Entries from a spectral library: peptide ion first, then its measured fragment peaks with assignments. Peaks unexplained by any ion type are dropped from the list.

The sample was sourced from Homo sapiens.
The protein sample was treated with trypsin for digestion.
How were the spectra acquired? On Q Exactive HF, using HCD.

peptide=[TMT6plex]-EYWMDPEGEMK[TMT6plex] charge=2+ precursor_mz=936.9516
#1 136.076	199 = imm(Y)
#2 159.092	112 = imm(W)
#3 199.108	38 = internal-PE-CO
#4 227.102	102 = internal-PE
#5 230.170	999 = cleaved tag
#6 284.124	42 = internal-PEG
#7 331.218	288 = a1
#8 359.212	640 = b1
#9 376.276	372 = y1
#10 413.166	47 = internal-PEGE
#11 494.281	195 = a2
#12 507.316	238 = y2
#13 522.276	458 = b2
#14 680.360	154 = a3
#15 693.380	182 = y4
#16 708.356	211 = b3
#17 822.423	38 = y5
#18 839.396	78 = b4
#19 919.476	583 = y6
#20 954.423	385 = b5
#21 1034.499	42 = y7
Estimated confidence: confident